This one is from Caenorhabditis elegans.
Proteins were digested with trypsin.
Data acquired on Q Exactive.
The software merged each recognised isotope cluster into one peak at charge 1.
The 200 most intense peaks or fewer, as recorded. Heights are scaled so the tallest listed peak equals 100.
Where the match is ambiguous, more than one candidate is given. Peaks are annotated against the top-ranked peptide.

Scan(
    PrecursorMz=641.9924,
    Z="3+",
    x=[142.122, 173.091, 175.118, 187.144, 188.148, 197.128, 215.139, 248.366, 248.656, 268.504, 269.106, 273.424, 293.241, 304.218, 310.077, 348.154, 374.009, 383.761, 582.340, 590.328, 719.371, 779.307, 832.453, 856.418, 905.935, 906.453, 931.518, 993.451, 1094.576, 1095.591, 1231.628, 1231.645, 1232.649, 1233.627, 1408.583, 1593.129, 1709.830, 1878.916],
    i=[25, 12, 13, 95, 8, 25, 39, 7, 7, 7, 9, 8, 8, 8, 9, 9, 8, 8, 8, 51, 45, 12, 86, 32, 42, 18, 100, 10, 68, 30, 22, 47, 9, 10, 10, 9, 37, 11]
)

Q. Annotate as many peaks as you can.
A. int TA = 173.091 | y1 = 175.118 | a2 = 187.144 | a2 13C = 188.148 | b2-H2O = 197.128 | b2 = 215.139 | int MH = 269.106 | int AEF = 348.154 | y5 = 590.328 | y6 = 719.371 | y7 = 832.453 | y15++ = 905.935 | y8 = 931.518 | b8 = 993.451 | y9 = 1094.576 | y10 = 1231.645 | y10 13C = 1232.649 | y14 = 1709.830

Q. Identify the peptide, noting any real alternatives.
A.
1. LTAEFMHYVIESQSLR: very strong

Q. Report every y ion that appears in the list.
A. y1, y5, y6, y7, y8, y9, y10, y14 and y15.

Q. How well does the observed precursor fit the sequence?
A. Error in ppm: -0.3 (calculated m/z 641.9926).

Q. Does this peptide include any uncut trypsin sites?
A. No.